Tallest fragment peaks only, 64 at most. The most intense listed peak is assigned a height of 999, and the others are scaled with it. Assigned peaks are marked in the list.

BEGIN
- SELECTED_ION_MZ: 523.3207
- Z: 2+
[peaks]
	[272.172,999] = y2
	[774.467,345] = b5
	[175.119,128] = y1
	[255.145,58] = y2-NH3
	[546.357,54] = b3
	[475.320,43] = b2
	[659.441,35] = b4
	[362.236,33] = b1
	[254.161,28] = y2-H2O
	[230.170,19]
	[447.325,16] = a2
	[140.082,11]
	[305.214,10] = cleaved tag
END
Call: (+304.21)-GLALDPR - near certain
Mods: a TMTpro tag on the N-terminus
Elemental formula: C40[13C]7H81N11[15N]2O13
Monoisotopic mass: 1044.6252 Da
Precursor mass error: +1.5 ppm
Share of listed intensity explained: 98%
Bond coverage: 6 of 6
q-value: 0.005
Protein match: Low-density lipoprotein receptor-related protein 2 (Lrp2, A2ARV4)
Order not fixed by the main ion series: none

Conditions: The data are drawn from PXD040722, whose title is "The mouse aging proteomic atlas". Sample species: Mus musculus. Experimental condition: strain: C57BL/6J; genotype: wild type; mixed in run: ages 6, 15, 24 and 30 months. Protein digestion was performed with trypsin. Analysis was carried out on Orbitrap Fusion Lumos.